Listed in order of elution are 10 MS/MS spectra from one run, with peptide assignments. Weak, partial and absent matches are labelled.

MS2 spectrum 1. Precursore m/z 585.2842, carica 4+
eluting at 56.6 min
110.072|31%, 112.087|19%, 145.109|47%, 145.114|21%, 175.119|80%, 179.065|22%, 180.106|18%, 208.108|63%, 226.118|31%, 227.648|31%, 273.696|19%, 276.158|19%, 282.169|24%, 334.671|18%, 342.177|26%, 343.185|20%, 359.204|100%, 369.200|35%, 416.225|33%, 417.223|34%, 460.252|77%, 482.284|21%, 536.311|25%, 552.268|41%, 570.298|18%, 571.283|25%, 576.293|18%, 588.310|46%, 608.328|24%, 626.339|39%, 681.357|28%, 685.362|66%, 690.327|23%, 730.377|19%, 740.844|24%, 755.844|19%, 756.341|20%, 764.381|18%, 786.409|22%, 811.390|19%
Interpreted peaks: {"y1": 175.119, "y3": 359.204, "y3++": 180.106, "y4": 460.252, "y5": 588.310, "y6": 685.362, "y6++": 343.185, "y7": 786.409, "y11++": 681.357, "b1": 282.169, "b2": 369.200, "b3": 482.284, "b5": 626.339, "y3-NH3": 342.177, "y5-H2O": 570.298, "y5-NH3": 571.283, "y6-NH3++": 334.671, "b4-H2O++": 276.158, "b5-H2O": 608.328, "int. PQ": 226.118, "int. GMK(itraq4)D": 576.293, "immonium H": 110.072, "immonium R-NH3": 112.087, "cleaved tag": 145.109}
Top candidate: (itraq4)-HSLSGSS(ph)PGMK(itraq4)DTPQTPSR (prob. 80%); else (itraq4)-HSLSGS(ph)SPGMK(itraq4)DTPQTPSR (prob. 10%); else (itraq4)-HSLS(ph)GSSPGMK(itraq4)DTPQTPSR (prob. 5%)

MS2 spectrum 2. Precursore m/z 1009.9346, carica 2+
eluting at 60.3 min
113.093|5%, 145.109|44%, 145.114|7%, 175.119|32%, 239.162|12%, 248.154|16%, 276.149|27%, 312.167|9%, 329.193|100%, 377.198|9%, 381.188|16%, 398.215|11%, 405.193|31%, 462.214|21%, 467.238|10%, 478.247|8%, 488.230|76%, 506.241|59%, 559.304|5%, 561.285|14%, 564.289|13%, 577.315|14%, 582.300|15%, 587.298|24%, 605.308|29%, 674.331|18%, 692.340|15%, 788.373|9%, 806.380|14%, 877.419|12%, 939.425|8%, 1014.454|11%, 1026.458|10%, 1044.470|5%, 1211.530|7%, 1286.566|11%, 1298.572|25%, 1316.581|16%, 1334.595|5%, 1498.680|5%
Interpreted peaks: {"y1": 175.119, "y3": 329.193, "b1": 276.149, "b2": 405.193, "b3": 506.241, "b4": 605.308, "b5": 692.340, "b6": 806.380, "b7": 877.419, "y3-NH3": 312.167, "y4-H3PO4": 398.215, "y6-H3PO4": 582.300, "y11-H3PO4": 1044.470, "y14-H3PO4": 1316.581, "b3-H2O": 488.230, "b4-H2O": 587.298, "b5-H2O": 674.331, "b6-H2O": 788.373, "a1": 248.154, "a2": 377.198, "a3": 478.247, "a4": 577.315, "cleaved tag": 145.109}
Top candidate: (itraq4)-METVSNASSSSNPSS(ph)PGR (prob. 95%)

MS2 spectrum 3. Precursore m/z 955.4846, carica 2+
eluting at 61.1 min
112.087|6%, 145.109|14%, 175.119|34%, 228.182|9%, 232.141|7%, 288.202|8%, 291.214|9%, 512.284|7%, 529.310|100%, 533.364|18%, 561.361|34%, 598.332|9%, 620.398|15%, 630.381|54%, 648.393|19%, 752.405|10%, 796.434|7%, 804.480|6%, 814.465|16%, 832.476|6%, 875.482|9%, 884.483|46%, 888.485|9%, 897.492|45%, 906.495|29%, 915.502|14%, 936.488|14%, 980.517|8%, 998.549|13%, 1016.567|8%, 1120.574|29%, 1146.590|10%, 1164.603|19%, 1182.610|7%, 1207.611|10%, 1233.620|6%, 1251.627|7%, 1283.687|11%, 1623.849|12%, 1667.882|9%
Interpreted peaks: {"y1": 175.119, "y2": 288.202, "y5": 529.310, "b1": 232.141, "b3": 561.361, "b4": 648.393, "b6": 832.476, "b8": 1016.567, "y5-NH3": 512.284, "y6-H3PO4": 598.332, "y8-H3PO4": 796.434, "y10-H3PO4": 980.517, "y12-H3PO4": 1164.603, "y13-H3PO4": 1251.627, "b4-H2O": 630.381, "b6-H2O": 814.465, "b8-H2O": 998.549, "b11-H3PO4": 1283.687, "a3": 533.364, "a4": 620.398, "a6": 804.480, "parent-H3PO4++": 906.495, "immonium R-NH3": 112.087, "cleaved tag": 145.109}
Top candidate: (itraq4)-SGK(itraq4)SPSPSPTS(ph)PGSLR (prob. 98%)

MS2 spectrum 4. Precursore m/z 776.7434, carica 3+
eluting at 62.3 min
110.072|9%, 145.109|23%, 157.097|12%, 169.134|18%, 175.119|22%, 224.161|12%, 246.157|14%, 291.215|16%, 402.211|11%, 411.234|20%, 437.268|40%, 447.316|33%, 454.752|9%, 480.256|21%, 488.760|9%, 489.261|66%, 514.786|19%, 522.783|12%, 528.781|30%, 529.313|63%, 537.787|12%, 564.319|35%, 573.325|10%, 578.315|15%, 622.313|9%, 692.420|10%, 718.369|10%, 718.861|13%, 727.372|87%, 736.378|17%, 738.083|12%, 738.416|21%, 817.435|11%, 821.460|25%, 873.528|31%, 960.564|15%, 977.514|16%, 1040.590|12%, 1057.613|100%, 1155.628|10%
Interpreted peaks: {"y1": 291.215, "y2": 447.316, "y2++": 224.161, "y6": 873.528, "y6++": 437.268, "y7": 960.564, "y8": 1057.613, "y8++": 529.313, "b1": 246.157, "b4": 692.420, "b5": 821.460, "b5++": 411.234, "b6++": 454.752, "y8-NH3": 1040.590, "b3-H2O": 402.211, "b7-H3PO4": 977.514, "b7-H3PO4++": 489.261, "b8-H3PO4++": 537.787, "cleaved tag": 145.109}
Top candidate: (itraq4)-TSSK(itraq4)ESS(ph)PVPSPTLDRK(itraq4) (prob. 98%)

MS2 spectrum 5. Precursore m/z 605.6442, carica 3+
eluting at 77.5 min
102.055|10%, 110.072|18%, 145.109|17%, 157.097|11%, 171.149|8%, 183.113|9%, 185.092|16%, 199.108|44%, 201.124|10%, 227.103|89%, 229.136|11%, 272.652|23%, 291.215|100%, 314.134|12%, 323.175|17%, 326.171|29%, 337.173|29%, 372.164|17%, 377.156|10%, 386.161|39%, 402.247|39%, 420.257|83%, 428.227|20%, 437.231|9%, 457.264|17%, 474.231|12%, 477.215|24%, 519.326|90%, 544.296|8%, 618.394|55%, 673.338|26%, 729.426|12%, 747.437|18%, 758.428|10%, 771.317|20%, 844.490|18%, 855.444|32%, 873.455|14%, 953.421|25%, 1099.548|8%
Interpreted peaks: {"y1": 291.215, "y2": 420.257, "y3": 519.326, "y4": 618.394, "y5": 747.437, "y6": 844.490, "b5": 771.317, "b5++": 386.161, "y2-H2O": 402.247, "y5-H2O": 729.426, "b3-H3PO4": 457.264, "b3-H3PO4++": 229.136, "b4-H3PO4": 544.296, "b4-H3PO4++": 272.652, "b5-H3PO4": 673.338, "b5-H3PO4++": 337.173, "b5-H2O++": 377.156, "b7-H3PO4": 873.455, "b7-H2O": 953.421, "b7-H3PO4++": 437.231, "b7-H2O++": 477.215, "b9-H3PO4": 1099.548, "int. SP-CO": 157.097, "int. LS-H2O": 183.113, "int. SP": 185.092, "int. PE-CO": 199.108, "int. LS": 201.124, "int. PE": 227.103, "int. SPE": 314.134, "int. PEV": 326.171, "immonium E": 102.055, "cleaved tag": 145.109}
Top candidate: (itraq4)-RSS(ph)SELSPEVVEK(itraq4) (prob. 60%); else (itraq4)-RS(ph)SSELSPEVVEK(itraq4) (prob. 35%)

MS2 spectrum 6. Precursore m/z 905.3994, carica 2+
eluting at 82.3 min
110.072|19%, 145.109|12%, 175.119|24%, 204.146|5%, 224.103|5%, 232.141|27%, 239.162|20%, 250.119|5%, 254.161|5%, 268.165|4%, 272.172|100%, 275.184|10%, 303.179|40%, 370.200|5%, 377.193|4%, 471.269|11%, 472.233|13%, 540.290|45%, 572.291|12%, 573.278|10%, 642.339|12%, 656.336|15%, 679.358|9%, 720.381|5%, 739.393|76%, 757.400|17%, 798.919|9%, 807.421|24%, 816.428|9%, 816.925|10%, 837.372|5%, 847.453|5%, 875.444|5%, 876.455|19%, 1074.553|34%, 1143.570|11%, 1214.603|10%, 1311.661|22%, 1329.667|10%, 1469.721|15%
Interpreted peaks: {"y1": 175.119, "y2": 272.172, "y7": 837.372, "b1": 232.141, "b2": 303.179, "b4": 471.269, "y2-H2O": 254.161, "y4-H3PO4": 472.233, "y6-H3PO4": 642.339, "y7-H3PO4": 739.393, "y7-H3PO4++": 370.200, "y8-H3PO4": 876.455, "y10-H3PO4": 1074.553, "b5-H3PO4": 540.290, "b8-H3PO4": 875.444, "a1": 204.146, "a2": 275.184, "int. PGL": 268.165, "immonium H": 110.072, "cleaved tag": 145.109}
Top candidate: (itraq4)-SAPAS(ph)PTHPGLMS(ph)PR (prob. 99%)

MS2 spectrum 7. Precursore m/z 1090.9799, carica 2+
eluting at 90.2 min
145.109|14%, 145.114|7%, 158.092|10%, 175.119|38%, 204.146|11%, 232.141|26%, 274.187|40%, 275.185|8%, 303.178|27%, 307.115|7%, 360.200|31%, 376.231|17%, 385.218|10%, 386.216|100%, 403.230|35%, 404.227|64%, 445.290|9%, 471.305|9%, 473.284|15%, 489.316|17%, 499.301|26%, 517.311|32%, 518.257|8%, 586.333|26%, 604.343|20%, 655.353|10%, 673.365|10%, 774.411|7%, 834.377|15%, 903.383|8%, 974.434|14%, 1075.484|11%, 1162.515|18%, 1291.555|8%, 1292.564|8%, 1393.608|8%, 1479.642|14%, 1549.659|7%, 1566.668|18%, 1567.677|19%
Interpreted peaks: {"y1": 175.119, "y2": 274.187, "y3": 403.230, "y4": 518.257, "y7": 834.377, "b1": 232.141, "b2": 303.178, "b3": 404.227, "b4": 517.311, "b5": 604.343, "y1-NH3": 158.092, "y3-H2O": 385.218, "y9-H3PO4": 974.434, "y10-H3PO4": 1075.484, "y11-H3PO4": 1162.515, "y12-H3PO4": 1291.555, "y14-H3PO4": 1479.642, "y15-H3PO4": 1566.668, "b3-H2O": 386.216, "b4-H2O": 499.301, "b5-H2O": 586.333, "b6-H2O": 673.365, "b7-H2O": 774.411, "a1": 204.146, "a2": 275.185, "a3": 376.231, "a4": 489.316, "cleaved tag": 145.109, "y12-H3PO4 M+1": 1292.564, "y15-H3PO4 M+1": 1567.677}
Top candidate: (itraq4)-SATLSSTESTAS(ph)GMQDEVR (prob. 90%); else (itraq4)-SATLSSTEST(ph)ASGMQDEVR (prob. 5%)

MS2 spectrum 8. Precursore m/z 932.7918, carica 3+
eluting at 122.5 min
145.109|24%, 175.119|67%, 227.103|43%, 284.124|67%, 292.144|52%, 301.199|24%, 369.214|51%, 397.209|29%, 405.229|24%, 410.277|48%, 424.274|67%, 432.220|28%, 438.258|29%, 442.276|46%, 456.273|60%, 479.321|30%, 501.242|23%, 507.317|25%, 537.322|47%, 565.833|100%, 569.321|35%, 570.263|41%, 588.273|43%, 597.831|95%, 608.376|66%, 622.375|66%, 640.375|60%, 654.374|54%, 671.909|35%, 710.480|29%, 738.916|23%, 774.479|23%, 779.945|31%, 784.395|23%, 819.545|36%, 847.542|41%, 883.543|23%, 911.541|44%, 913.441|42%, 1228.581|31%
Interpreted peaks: {"y1": 175.119, "y3": 432.220, "b1": 292.144, "b2": 405.229, "b4": 774.479, "b5": 911.541, "b5++": 456.273, "b7++": 569.321, "b8++": 597.831, "b9++": 654.374, "y4-H3PO4": 501.242, "y5-H3PO4": 588.273, "b4-CH4SO": 710.480, "b5-CH4SO": 847.542, "b11-NH3++": 738.916, "a5": 883.543, "int. PEG": 284.124, "int. PEGI": 397.209, "int. PK(itraq4)H": 507.317, "cleaved tag": 145.109}
Top candidate: (itraq4)-M(ox)LPK(itraq4)HPEGIVSEVEM(ox)LSS(ph)QER (prob. 95%)

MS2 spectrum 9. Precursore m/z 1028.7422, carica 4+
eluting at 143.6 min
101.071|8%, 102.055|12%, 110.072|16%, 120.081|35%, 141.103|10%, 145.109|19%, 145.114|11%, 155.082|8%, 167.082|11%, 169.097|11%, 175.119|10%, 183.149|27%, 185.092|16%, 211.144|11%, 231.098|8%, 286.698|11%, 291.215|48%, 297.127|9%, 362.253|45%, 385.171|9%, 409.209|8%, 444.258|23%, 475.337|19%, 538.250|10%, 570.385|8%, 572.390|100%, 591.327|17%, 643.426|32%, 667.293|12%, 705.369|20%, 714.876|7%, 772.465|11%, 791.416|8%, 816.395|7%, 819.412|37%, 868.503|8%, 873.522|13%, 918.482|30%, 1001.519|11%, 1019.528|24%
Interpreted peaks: {"y1": 291.215, "y2": 362.253, "y3": 475.337, "y4": 572.390, "y4++": 286.698, "y5": 643.426, "y6": 772.465, "y7": 873.522, "b3": 444.258, "b4": 591.327, "b5": 705.369, "b6": 819.412, "b7": 918.482, "b8": 1019.528, "b8-H2O": 1001.519, "a6": 791.416, "int. AP-CO": 141.103, "int. PS-H2O": 167.082, "int. AP": 169.097, "int. PL-CO": 183.149, "int. PS": 185.092, "int. PL": 211.144, "int. ET": 231.098, "int. PSAE": 385.171, "immonium E": 102.055, "immonium F": 120.081, "cleaved tag": 145.109}
Top candidate: (itraq4)-VAEFNNVTPLS(ph)EEEVTSVK(itraq4)DMS(ph)PSAETEAPLAK(itraq4) (prob. 20%); else (itraq4)-VAEFNNVTPLSEEEVTSVK(itraq4)DMS(ph)PS(ph)AETEAPLAK(itraq4) (prob. 15%); else (itraq4)-VAEFNNVTPLSEEEVTS(ph)VK(itraq4)DMS(ph)PSAETEAPLAK(itraq4) (prob. 15%); else (itraq4)-VAEFNNVTPLSEEEVT(ph)SVK(itraq4)DMS(ph)PSAETEAPLAK(itraq4) (prob. 10%); else none of these (prob. 40%)

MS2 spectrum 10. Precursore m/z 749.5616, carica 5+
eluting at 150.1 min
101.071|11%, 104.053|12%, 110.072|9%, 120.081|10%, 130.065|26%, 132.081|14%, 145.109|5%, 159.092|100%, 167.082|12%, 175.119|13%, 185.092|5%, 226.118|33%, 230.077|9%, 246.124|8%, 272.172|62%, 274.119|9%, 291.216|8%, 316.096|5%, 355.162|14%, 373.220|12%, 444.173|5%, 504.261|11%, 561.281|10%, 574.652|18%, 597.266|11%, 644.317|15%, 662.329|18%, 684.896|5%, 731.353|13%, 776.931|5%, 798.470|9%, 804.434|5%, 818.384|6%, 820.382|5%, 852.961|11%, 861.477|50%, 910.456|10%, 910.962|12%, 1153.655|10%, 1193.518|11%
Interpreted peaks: {"y1": 175.119, "y2": 272.172, "y14++": 910.456, "b2": 373.220, "b3": 504.261, "b4": 561.281, "b5": 662.329, "b10": 1193.518, "y6-H3PO4": 798.470, "y9-H3PO4": 1153.655, "y14-H3PO4++": 861.477, "b5-H2O": 644.317, "b6-H2O": 731.353, "b7-H2O": 818.384, "int. PQ": 226.118, "int. ND": 230.077, "int. SW-CO": 246.124, "int. SW": 274.119, "int. PQE": 355.162, "int. NDVD": 444.173, "immonium Q": 101.071, "immonium M": 104.053, "immonium W": 159.092, "cleaved tag": 145.109, "y14++ M+1": 910.962}
Top candidate: (itraq4)-VEMGTSSQNDVDMSWIPQETLNQINK(itraq4)AS(ph)PR (prob. 90%)

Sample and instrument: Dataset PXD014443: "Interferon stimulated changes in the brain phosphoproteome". Sample from Mus musculus. Conditions of this sample: material: primary astrocytes; extract: singly phosphorylated peptides; fraction: 2. The protein sample was treated with trypsin for digestion. Instrument for these spectra: Q Exactive.